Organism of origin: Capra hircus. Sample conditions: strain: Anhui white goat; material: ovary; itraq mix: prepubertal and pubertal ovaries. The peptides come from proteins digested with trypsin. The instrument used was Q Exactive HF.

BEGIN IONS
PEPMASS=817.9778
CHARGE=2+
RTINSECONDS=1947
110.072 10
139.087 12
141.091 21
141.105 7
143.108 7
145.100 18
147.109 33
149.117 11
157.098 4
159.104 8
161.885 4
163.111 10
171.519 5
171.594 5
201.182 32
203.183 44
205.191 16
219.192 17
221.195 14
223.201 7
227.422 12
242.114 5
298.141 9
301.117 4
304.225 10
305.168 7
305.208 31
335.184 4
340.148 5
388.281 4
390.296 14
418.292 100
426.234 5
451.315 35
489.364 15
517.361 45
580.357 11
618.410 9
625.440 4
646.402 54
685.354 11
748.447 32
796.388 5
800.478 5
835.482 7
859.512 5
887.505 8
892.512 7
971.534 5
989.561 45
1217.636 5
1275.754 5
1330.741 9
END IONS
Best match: [iTRAQ8plex]-LVEPGSPAEK[iTRAQ8plex]
Certainty: high, 99%
Modifications: an iTRAQ 8-plex tag on the N-terminus and an iTRAQ 8-plex tag on K10 | Theoretical neutral mass: 1633.9500 Da | Precursor error: -5.5 ppm | Intensity explained: 48% | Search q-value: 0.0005
Fragment assignments: int(PGS) 242.114 | a1+ 390.296 | b1+ 418.292 | y1+ 451.315 | a2+ 489.364 | b2+ 517.361 | y2+ 580.357 | a3+ 618.410 | b3+ 646.402 | y4+ 748.447 | b5+ 800.478 | y5+ 835.482 | a6+ 859.512 | b6+ 887.505 | y7-H2O+ 971.534 | y7+ 989.561